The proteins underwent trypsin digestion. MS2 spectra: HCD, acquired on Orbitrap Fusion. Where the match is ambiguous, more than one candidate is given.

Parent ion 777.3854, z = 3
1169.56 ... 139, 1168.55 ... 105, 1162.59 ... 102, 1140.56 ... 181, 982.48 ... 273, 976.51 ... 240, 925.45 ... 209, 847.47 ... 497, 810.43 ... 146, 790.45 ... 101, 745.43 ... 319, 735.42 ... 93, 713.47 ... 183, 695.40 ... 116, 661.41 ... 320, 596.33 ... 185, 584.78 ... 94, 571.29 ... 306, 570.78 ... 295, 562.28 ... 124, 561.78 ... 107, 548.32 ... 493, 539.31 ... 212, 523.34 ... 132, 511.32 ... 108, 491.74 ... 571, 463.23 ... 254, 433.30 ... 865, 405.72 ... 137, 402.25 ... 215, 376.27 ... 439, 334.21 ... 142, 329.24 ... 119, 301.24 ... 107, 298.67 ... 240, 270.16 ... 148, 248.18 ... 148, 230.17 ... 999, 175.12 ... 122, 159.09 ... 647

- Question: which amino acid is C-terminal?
  K (lysine).

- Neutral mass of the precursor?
  The calculation (m/z − 1.00728) × 3 returns 2329.134 Da.

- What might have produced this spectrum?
  (tmt)-TAHGVDDGWWEGELDGK(tmt) - firm

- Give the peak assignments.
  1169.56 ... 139 [b9 iso1], 1168.55 ... 105 [b9], 1162.59 ... 102 [y8], 1140.56 ... 181 [a9], 982.48 ... 273 [b8], 976.51 ... 240 [y7], 925.45 ... 209 [b7], 847.47 ... 497 [y6], 810.43 ... 146 [b6], 790.45 ... 101 [y5], 745.43 ... 319 [unknown], 735.42 ... 93 [unknown], 713.47 ... 183 [unknown], 695.40 ... 116 [b5], 661.41 ... 320 [y4], 596.33 ... 185 [b4], 584.78 ... 94 [b9++], 571.29 ... 306 [unknown], 570.78 ... 295 [unknown], 562.28 ... 124 [unknown], 561.78 ... 107 [unknown], 548.32 ... 493 [y3], 539.31 ... 212 [b3], 523.34 ... 132 [unknown], 511.32 ... 108 [a3], 491.74 ... 571 [b8++], 463.23 ... 254 [b7++], 433.30 ... 865 [y2], 405.72 ... 137 [b6++], 402.25 ... 215 [b2], 376.27 ... 439 [y1], 334.21 ... 142 [unknown], 329.24 ... 119 [unknown], 301.24 ... 107 [unknown], 298.67 ... 240 [b4++], 270.16 ... 148 [b3++], 248.18 ... 148 [unknown], 230.17 ... 999 [tag ion], 175.12 ... 122 [unknown], 159.09 ... 647 [immonium W]

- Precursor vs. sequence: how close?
  The m/z calculates to 777.3866, so the error is -1.6 ppm.

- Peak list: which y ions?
  y1, y2, y3, y4, y5, y6, y7 and y8.

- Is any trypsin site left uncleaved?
  Missed sites: 0.